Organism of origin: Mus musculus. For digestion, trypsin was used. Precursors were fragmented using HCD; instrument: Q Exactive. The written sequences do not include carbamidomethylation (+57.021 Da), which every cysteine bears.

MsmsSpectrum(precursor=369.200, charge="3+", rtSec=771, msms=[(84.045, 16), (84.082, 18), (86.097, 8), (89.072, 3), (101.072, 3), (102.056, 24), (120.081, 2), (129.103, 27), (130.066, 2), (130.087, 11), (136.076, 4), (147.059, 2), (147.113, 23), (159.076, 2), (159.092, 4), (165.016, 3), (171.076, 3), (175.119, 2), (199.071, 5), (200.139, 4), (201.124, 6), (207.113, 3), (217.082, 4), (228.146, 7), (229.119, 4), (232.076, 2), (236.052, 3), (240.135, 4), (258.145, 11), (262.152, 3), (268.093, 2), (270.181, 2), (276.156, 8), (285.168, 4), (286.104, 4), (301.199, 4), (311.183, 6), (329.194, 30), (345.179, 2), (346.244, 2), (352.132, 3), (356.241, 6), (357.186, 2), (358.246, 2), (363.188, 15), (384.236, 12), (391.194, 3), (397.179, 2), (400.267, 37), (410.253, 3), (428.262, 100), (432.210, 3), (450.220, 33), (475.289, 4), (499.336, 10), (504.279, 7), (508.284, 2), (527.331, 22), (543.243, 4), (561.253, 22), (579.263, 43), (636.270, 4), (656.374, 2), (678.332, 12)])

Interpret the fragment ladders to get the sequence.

Charge 3+ and m/z 369.200 put the neutral mass of the precursor at 1104.578 Da.

Take water plus a proton (19.018) as the start and read the y series from the C-terminus:
y1 147.113: +128.095 = K
y2 276.156: +129.043 = E
y3 363.188: +87.032 = S
y4 450.220: +87.032 = S
y5 579.263: +129.043 = E
y6 678.332: +99.069 = V
Subtract the last y ion from the whole peptide (MH+): 427.25 = a stretch of undetermined residues

b series, N-terminal residue first, counted from a proton (1.007):
b2 228.146: +227.139 = a gap that could be A + R, or L/I + N, or Q + V
b3 329.194: +101.048 = T
b4 428.262: +99.068 = V
b5 527.331: +99.069 = V
b6 656.374: +129.043 = E

What the steps support is {227.139}TVVESSEK; they leave the rest open.

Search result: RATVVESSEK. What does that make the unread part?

227.139: RA, 227.138 by calculation
Its calculated mass is 1104.578 Da, and the precursor gives 1104.578.

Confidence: 99%
Peak labels: 147.113 (y1 +K), 276.156 (y2 +E), 363.188 (y3 +S), 450.220 (y4 +S), 579.263 (y5 +E), 678.332 (y6 +V), 228.146 (b2 +RA), 329.194 (b3 +T), 428.262 (b4 +V), 527.331 (b5 +V), 656.374 (b6 +E), 129.103 (y1-H2O), 130.087 (y1-NH3), 258.145 (y2-H2O), 130.066 (y2-NH3^2+), 345.179 (y3-H2O), 432.210 (y4-H2O), 561.253 (y5-H2O), 311.183 (b3-H2O), 410.253 (b4-H2O), 301.199 (a3), 400.267 (a4), 499.336 (a5), 199.071 (internal-ES-H2O), 201.124 (internal-TV), 217.082 (internal-ES), 229.119 (internal-VE), 84.045 (imm E-H2O), 84.082 (imm K-NH3), 102.056 (imm E)